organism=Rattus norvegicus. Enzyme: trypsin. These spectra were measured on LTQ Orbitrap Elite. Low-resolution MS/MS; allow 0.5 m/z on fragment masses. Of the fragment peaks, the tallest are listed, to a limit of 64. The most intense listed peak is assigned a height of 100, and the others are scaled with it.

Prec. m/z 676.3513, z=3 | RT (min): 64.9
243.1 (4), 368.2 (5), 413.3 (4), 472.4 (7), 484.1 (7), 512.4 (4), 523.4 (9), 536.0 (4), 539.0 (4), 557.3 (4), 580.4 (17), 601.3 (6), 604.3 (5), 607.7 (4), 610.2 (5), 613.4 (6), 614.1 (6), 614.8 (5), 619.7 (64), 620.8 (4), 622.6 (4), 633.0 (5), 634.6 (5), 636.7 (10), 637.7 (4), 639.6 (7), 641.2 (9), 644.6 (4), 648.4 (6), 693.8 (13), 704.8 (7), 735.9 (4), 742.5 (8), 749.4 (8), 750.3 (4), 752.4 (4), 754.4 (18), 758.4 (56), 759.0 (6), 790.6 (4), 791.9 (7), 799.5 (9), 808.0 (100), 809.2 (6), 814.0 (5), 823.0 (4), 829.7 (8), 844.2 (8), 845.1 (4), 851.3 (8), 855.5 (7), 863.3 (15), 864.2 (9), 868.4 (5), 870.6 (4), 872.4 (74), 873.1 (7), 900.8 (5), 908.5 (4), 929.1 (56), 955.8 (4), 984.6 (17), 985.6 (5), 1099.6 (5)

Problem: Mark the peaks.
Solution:
| m/z | ion |
|---|---|
| 413.3 | b4+ |
| 472.4 | y4+ |
| 512.4 | b5+ |
| 523.4 | y8++ |
| 580.4 | y9++ |
| 619.7 | y15+++ or y5+ |
| 636.7 | y10++ |
| 641.2 | b6+ |
| 693.8 | y11++ |
| 749.4 | y12-H2O++ |
| 758.4 | y12++ |
| 808.0 | y13++ |
| 814.0 | b14++ |
| 863.3 | y14-H2O++ |
| 868.4 | b8+ |
| 870.6 | b15++ |
| 872.4 | y14++ |
| 908.5 | y7+ |
| 929.1 | y15++ |

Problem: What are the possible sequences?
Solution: GIIEVENLNHC(+57.02)EFALLR - 0.99

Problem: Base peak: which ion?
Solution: m/z 808.0 corresponds to y13++, i.e. the last 13 residues (VENLNHCEFALLR), charge 2+.

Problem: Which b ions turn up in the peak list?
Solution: b4, b5, b6, b8, b14 and b15.

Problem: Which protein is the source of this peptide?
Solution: Neuronal-specific septin-3 (Septin3, Q9WU34), residues 285 to 301; it is shared, with other genes numbering 1.